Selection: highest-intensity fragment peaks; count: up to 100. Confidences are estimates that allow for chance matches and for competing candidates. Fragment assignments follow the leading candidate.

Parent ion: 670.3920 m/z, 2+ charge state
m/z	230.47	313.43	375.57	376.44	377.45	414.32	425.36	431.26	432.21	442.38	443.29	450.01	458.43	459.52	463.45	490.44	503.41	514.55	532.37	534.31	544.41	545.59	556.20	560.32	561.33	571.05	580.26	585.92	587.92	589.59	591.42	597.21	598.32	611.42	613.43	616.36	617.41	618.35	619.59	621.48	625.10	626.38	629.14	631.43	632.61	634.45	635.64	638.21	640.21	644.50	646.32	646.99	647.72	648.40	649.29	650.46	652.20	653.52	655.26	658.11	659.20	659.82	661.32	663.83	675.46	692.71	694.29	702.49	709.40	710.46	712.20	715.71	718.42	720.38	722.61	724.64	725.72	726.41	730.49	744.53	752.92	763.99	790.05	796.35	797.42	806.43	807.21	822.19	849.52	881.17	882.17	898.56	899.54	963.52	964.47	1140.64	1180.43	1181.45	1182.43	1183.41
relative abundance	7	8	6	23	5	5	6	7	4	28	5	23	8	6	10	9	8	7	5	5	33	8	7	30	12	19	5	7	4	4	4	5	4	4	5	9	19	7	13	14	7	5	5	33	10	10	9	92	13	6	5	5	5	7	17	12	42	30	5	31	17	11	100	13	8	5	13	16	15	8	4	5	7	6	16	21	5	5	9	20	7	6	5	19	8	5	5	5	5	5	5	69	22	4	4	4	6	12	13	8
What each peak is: 661.32 parent-H2O^2, 638.21 b6, 898.56 y7, 544.41 y3, 631.43 y4, 442.38 b4, 450.01 y7^2, 376.44 y1, 899.54 y7+i, 796.35 b8, 571.05 y9^2, 702.49 y5, 709.40 b7, 632.61 y4+i, 545.59 y3+i, 797.42 b8+i, 710.46 b7+i, 425.36 b4-NH3, 377.45 y1+i, 414.32 a4, 443.29 b4+i, 613.43 y4-H2O, 964.47 b10, 1140.64 y9
Proposed peptides: {"AQLEPVASPAK[+229.1629]": 0.99}
Modifications: a TMT 6/10/11-plex tag on K11
Monoisotopic mass: 1338.7710 Da
Precursor error: -1.2 ppm
Source protein: Plectin (Plec, Q9QXS1)
Position in protein: 1436-1446
Order not shown by the fragments: A1-Q2, L3-E4, P5-V6, P9-A10

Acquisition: The sample analysed here came from Mus musculus. Experimental condition: strain: C2C12; material: myoblast cells; treatment: APEX-galectin-1 proximity labeling; extract: streptavidin enrichment of biotinylated proteins. The proteins were cleaved with trypsin. The instrument was Orbitrap Fusion, and the fragmentation method was CID. Expect fragment mass errors of up to 0.5 m/z.